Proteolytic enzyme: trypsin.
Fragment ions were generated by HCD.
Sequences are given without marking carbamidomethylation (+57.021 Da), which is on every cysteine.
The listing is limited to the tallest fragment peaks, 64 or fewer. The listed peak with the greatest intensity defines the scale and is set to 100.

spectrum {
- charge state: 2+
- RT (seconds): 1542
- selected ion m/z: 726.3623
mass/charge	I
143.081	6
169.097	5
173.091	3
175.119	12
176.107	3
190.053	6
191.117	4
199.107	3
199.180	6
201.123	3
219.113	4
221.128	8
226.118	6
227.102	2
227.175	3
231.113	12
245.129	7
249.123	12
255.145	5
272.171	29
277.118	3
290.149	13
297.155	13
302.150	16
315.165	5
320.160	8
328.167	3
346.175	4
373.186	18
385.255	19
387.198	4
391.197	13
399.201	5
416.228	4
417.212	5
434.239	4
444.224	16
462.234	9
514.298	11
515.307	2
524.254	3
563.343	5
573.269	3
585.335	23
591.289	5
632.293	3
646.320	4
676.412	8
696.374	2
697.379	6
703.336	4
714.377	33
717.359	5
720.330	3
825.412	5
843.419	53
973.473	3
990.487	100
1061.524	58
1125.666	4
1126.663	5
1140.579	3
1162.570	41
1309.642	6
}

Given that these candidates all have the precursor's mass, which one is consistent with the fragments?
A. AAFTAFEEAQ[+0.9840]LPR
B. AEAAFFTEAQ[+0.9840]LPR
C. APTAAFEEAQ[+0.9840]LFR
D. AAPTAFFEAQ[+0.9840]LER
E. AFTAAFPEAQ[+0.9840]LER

Answer: A

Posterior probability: 99%
Ions assigned: b2 143.081, internal-TA 173.091, y1 175.119, internal-AF-CO 191.117, internal-AF 219.113, internal-FT-CO 221.128, internal-FT-H2O 231.113, internal-FT 249.123, y2-NH3 255.145, y2 272.171, internal-FE 277.118, b3 290.149, internal-AFT-H2O 302.150, internal-AFT 320.160, b4-H2O 373.186, y3 385.255, b4 391.197, a5 434.239, b5-H2O 444.224, b5 462.234, y4 514.298, y5 585.335, b6-H2O 591.289, y11-H2O++ 646.320, y6 714.377, prec-H2O++ 717.359, b7-H2O 720.330, y7-H2O 825.412, y7 843.419, y8 990.487, y9 1061.524, y10 1162.570, y11 1309.642